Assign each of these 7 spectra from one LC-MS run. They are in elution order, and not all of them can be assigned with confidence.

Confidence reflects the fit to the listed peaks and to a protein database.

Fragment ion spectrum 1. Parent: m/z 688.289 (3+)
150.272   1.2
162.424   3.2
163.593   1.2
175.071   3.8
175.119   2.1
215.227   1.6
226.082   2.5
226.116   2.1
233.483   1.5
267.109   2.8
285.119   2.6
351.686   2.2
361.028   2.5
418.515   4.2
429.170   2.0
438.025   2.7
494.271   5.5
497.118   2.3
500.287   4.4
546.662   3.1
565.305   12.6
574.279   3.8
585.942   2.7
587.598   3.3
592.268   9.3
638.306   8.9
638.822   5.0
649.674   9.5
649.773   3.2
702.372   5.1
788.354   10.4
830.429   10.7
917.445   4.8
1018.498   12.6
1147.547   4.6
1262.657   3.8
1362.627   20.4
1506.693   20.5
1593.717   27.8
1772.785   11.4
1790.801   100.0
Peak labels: y1 +R at 175.119; y4 +TAF at 494.271; y5 +A at 565.305; y6 +H at 702.372; y6(2+) at 351.686; y8 +GA at 830.429; y9 +S at 917.445; y10 +T at 1018.498; y11 +E at 1147.547; y11(2+) at 574.279; y13(2+) +GA at 638.306; y14 +S at 1362.627; y16 +GS at 1506.693; b2 +SS at 175.071; y17-H3PO4(2+) at 788.354; y19-H3PO4 at 1790.801
Call: SSSQS[+79.9663]GSSGAETSGAHATAFR (prob. 0.65); else SSSQSGS[+79.9663]SGAETSGAHATAFR (prob. 0.10); else SSS[+79.9663]QSGSSGAETSGAHATAFR (prob. 0.10); else SSSQSGSS[+79.9663]GAETSGAHATAFR (prob. 0.05)
The fragments leave the site open.

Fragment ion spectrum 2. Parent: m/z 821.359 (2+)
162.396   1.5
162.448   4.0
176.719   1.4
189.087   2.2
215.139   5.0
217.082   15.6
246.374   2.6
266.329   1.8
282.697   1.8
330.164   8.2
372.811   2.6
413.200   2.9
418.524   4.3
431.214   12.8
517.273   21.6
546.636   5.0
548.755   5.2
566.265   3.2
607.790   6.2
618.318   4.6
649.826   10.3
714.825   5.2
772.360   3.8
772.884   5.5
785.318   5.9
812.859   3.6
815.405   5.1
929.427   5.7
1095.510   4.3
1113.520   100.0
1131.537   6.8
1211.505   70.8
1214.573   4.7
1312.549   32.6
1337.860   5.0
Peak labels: y5 at 517.273; y6 +T at 618.318; y7 +S[+79.9663] at 785.318; y11 at 1211.505; y12 +T at 1312.549; b2 +SE at 217.082; b3 +I at 330.164; b4 +T at 431.214; y8-H3PO4 at 815.405; y11-H3PO4 at 1113.520; y12-H3PO4 at 1214.573; y12-H3PO4(2+) at 607.790; b4-H2O at 413.200; a2 at 189.087; IT internal at 215.139
Call: SEITPSNQS[+79.9663]TPASSR (prob. 0.90); else SEITPSNQST[+79.9663]PASSR (prob. 0.05)
The fragments leave the site open.
PTMs: phosphorylation on S9; Elemental formula: C62H105N20O30P; Stretches of unproven order: S1-E2, P5-Q8, P11-R15

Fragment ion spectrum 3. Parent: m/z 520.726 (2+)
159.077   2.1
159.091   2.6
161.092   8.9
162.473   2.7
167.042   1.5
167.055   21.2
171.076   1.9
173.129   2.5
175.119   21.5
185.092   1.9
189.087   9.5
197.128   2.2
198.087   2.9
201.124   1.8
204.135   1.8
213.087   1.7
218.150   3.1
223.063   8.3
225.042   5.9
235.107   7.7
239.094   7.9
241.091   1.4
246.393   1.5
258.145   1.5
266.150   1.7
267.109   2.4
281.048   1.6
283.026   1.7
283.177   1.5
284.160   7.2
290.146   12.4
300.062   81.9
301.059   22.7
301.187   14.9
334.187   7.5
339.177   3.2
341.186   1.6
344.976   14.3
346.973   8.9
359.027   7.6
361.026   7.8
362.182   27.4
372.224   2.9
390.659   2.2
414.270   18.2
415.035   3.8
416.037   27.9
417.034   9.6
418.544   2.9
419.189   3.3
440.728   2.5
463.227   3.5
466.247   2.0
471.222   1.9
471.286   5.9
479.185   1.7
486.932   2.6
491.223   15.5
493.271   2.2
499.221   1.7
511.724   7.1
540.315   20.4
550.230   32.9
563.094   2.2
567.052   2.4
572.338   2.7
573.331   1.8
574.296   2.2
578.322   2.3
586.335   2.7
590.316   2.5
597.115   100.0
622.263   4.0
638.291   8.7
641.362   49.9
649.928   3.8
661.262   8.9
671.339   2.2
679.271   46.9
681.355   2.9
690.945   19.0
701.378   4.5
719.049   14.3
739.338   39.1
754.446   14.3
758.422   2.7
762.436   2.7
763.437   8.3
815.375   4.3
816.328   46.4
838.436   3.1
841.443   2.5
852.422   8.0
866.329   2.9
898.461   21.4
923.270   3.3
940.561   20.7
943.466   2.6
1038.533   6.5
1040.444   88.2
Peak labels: y1 +R at 175.119; y2 +D at 290.146; y3 +E at 419.189; y4 +M at 550.230; y5 +E at 679.271; y6 +H at 816.328; b3 +[-17.0265]-QIH at 362.182; b4 +E at 491.223; b5 +M at 622.263; b7 +ED at 866.329; y5-H2O at 661.262; a2 at 197.128; a3 at 334.187; a4 at 463.227; p-H2O(2+) at 511.724; p at 1040.444
Call: [-17.0265]-QIHEMEDR (prob. 0.99)
PTMs: cyclisation to pyroglutamate on the N-terminus; Elemental formula: C42H65N13O16S; Stretches of unproven order: Q1-I2

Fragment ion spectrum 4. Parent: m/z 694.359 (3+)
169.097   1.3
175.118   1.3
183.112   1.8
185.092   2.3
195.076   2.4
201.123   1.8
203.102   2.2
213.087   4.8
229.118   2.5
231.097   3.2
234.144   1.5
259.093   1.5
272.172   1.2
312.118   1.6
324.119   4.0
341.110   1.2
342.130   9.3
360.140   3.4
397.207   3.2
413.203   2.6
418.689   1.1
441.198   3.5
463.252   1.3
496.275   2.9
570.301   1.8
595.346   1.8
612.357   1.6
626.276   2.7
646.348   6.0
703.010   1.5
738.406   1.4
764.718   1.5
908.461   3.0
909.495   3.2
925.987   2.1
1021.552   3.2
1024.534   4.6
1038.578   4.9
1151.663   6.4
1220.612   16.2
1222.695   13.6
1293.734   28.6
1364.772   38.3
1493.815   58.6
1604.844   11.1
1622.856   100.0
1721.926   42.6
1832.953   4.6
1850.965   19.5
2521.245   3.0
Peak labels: y1 +R at 175.118; y2 +P at 272.172; y5 +PSN at 570.301; y8(2+) +AQR at 463.252; y9 +I at 1038.578; y10 +I at 1151.663; y11 +A at 1222.695; y12 +A at 1293.734; y13 +A at 1364.772; y14 +E at 1493.815; y15 +E at 1622.856; y16 +V at 1721.926; y17 +E at 1850.965; y17(2+) at 925.987; b2 +ET at 231.097; b3 +E at 360.140; y8-NH3 at 908.461; y9-NH3 at 1021.552; y14-H2O(2+) at 738.406; y15-H2O at 1604.844; y17-H2O at 1832.953; b2-H2O at 213.087; b3-H2O at 342.130; b4-H2O at 441.198; a2 at 203.102; PS internal at 185.092; EV-CO internal at 201.123; EV internal at 229.118; EE internal at 259.093
Call: ETEVEEAAAIIAQRPSNPR (prob. 0.99)
PTMs: none; Elemental formula: C87H145N27O32; Stretches of unproven order: E1-T2, A12-R14, P15-N17

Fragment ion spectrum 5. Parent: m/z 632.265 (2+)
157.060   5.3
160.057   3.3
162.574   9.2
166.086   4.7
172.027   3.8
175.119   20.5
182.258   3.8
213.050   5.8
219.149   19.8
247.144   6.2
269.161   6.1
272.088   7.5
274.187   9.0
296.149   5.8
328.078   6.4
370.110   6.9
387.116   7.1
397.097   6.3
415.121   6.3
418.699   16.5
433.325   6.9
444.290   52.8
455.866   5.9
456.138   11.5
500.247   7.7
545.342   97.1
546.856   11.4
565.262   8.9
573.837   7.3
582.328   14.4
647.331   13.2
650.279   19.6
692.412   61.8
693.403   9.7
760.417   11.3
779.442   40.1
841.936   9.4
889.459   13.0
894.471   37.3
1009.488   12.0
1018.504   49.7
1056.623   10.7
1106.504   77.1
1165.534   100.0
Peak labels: y1 +R at 175.119; y2 +V at 274.187; y4 +GL at 444.290; y5 +T at 545.342; y6 +F at 692.412; y7 +S at 779.442; y8 +D at 894.471; y9 +D at 1009.488; b2-H3PO4 at 157.060; b3-H3PO4 at 272.088; b4-H3PO4 at 387.116
Call: S[+79.9663]SDDSFTGLVR (prob. 0.50); else SS[+79.9663]DDSFTGLVR (prob. 0.50)
The fragments leave the site open.

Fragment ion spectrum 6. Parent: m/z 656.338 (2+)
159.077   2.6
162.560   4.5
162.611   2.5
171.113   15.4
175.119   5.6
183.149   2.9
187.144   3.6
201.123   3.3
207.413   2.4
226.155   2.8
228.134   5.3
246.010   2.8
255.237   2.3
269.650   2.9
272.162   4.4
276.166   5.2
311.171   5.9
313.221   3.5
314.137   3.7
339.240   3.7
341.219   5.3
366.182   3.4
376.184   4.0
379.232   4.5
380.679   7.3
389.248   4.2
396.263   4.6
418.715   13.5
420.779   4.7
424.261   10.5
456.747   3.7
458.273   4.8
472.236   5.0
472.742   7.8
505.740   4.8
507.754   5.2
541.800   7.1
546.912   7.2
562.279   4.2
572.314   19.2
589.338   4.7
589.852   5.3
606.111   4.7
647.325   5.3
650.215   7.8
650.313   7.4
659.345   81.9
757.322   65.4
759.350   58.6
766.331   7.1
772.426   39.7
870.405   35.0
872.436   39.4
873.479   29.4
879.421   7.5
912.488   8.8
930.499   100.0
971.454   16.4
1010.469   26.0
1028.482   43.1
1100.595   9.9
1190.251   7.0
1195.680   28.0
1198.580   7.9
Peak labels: y1 +R at 175.119; y2 +T at 276.166; y3 +L at 389.248; y6 +SNS[+79.9663] at 757.322; y7 +L at 870.405; y8 +T at 971.454; y9 +G at 1028.482; y11 +GL at 1198.580; b2 +LG at 171.113; b4 +LG at 341.219; y4-H3PO4 at 458.273; y5-H3PO4 at 572.314; y6-H3PO4 at 659.345; y7-H3PO4 at 772.426; y8-H3PO4 at 873.479; y9-H3PO4 at 930.499; y9-H2O at 1010.469; y9-H2O(2+) at 505.740; y10-H2O(2+) at 562.279; y11-H3PO4 at 1100.595; a4 at 313.221; p-H2O(2+) at 647.325; GT internal at 159.077; LS internal at 201.123; GLG internal at 228.134; LGT internal at 272.162
Call: LGLGTLSNS[+79.9663]LTR (prob. 0.99)
PTMs: phosphorylation on S9; Elemental formula: C52H95N16O21P; Stretches of unproven order: S7-S9

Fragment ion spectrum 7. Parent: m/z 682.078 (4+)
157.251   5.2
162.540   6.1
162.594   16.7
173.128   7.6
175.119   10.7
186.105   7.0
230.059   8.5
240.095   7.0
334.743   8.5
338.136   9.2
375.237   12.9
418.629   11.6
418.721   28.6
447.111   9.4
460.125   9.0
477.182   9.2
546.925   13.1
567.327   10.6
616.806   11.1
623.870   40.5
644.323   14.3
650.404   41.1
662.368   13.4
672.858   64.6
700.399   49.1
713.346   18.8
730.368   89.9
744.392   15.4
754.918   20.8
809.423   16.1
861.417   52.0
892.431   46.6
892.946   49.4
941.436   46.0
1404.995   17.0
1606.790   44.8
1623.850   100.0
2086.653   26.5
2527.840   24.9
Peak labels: y1 +R at 175.119; y3 +LS at 375.237; y6 +PID at 700.399; y11(2+) at 672.858; y12(2+) +D at 730.368; y13 +F at 1606.790; y14(2+) +D at 861.417; y15(2+) +C[+57.0215] at 941.436; b6 at 644.323; y10-H3PO4(2+) at 567.327; y11-H3PO4(2+) at 623.870; y13-H3PO4(2+) at 754.918; y14-H3PO4 at 1623.850; y15-H3PO4(2+) at 892.431; b7-H2O at 713.346
Call: DKESAISLC[+57.0215]DFDLRPPT[+79.9663]PIDLSR (prob. 0.90)
PTMs: carbamidomethylation on C9 and phosphorylation on T17; Elemental formula: C114H186N31O42PS; Stretches of unproven order: D1-I6, S7-L8, L13-T17, P18-D20, L21-S22

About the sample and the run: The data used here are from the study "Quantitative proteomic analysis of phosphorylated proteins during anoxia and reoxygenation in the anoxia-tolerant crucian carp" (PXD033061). The sample was sourced from Carassius carassius. The study asks how protein phosphorylation in the brain and liver of the anoxia-tolerant crucian carp changes during anoxia and reoxygenation. Fish were kept 5 days in normoxia, 5 days in anoxia, or 5 days in anoxia followed by 1 day of reoxygenation, and phosphopeptides were quantified label-free. This deposit holds only brain runs. Sample details: material: brain; extract: phosphopeptides (TiO2 enrichment). The enzyme used for digestion was trypsin. Note that the instrument was Q Exactive.